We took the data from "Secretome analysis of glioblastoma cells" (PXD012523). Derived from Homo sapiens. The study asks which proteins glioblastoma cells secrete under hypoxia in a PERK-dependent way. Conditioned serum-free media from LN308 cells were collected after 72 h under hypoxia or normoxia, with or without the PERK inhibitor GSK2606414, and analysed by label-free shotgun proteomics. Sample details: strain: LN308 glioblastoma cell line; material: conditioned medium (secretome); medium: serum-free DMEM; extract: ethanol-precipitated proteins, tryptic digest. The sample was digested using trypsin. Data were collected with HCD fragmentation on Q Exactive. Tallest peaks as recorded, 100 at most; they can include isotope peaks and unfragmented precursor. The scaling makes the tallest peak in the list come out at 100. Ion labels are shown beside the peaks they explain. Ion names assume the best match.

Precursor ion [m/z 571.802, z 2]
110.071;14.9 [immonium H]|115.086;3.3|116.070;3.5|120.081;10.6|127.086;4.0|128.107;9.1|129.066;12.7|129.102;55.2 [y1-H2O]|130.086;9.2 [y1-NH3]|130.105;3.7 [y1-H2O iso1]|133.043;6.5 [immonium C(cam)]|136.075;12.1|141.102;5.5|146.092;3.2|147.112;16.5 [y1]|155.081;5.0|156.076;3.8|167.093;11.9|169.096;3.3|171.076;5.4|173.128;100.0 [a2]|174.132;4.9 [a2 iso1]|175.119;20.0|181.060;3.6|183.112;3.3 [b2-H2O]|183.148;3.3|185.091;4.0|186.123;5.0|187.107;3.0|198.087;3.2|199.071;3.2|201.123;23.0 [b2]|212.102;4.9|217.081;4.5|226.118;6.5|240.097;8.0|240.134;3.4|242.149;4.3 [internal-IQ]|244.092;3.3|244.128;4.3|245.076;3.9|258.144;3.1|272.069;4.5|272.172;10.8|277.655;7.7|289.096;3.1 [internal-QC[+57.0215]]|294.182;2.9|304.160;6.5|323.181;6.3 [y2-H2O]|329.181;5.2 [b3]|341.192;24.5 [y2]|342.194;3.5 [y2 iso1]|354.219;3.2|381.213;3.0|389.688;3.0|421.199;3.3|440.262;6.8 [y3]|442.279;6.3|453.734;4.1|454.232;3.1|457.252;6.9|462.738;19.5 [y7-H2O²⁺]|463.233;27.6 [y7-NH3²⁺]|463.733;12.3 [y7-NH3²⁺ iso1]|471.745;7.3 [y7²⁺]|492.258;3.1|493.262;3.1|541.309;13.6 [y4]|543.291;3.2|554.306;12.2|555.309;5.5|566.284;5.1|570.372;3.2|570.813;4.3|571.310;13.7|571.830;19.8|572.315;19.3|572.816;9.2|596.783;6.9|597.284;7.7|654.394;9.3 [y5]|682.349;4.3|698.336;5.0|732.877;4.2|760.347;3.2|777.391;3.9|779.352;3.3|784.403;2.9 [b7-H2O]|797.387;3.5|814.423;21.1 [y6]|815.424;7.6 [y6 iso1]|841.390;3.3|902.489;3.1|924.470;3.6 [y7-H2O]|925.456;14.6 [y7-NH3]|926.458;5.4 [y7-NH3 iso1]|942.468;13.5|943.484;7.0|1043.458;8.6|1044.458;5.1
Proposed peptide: SIQC[+57.0215]LTVH[+57.0215]K
Match probability: 90%
Alternative assignments: nothing close
Chemical formula: C48H83N15O15S; Theoretical neutral mass: 1141.5914 Da; Backbone bonds with an ion: 7 of 8; Protein's organism: Homo sapiens; Order taken from the database: S1-I2